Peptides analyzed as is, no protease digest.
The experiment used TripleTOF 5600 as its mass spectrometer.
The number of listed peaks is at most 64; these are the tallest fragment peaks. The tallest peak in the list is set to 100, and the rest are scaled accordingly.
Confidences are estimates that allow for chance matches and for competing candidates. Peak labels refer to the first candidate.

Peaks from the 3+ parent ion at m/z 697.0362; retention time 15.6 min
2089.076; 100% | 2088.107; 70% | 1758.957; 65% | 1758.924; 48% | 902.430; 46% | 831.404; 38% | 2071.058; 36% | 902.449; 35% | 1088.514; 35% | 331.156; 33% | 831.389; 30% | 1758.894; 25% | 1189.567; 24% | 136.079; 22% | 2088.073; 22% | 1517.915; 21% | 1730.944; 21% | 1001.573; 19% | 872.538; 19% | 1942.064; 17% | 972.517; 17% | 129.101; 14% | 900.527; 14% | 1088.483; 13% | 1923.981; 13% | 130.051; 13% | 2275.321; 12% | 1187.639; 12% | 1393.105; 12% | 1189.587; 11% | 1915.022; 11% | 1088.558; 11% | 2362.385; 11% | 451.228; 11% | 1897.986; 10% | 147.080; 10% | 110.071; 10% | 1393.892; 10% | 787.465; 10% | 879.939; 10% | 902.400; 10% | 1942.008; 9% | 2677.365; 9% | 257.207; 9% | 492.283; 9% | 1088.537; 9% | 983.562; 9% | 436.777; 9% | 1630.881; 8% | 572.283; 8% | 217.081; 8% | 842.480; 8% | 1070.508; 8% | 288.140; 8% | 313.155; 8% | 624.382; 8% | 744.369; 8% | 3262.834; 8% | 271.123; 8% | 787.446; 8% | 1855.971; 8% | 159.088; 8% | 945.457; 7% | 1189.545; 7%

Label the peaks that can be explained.
y1-NH3 = 130.051; y1 = 147.080; y2-NH3 = 217.081; y3-H2O = 313.155; y3 = 331.156; b8-H2O++ = 492.283; b5 = 624.382; y6 = 744.369; b6 = 787.446; y7 = 831.389; a7 = 872.538; b14++ = 879.939; b7 = 900.527; y8 = 902.430; b8-H2O = 983.562; b8 = 1001.573; y9-H2O = 1070.508; y9 = 1088.514; b9 = 1187.639; y10 = 1189.567; a14 = 1730.944; b14 = 1758.924; b15 = 1855.971; prec = 2089.076

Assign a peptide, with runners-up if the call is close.
1. LPREKYLTWASRQEPSQ (confidence 99%)

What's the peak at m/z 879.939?
The identity of the m/z 879.939 peak is b14++: the first 14 residues (LPREKYLTWASRQE), charge 2+.

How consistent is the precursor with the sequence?
theoretical_mz=697.0324; error=+5.5 ppm.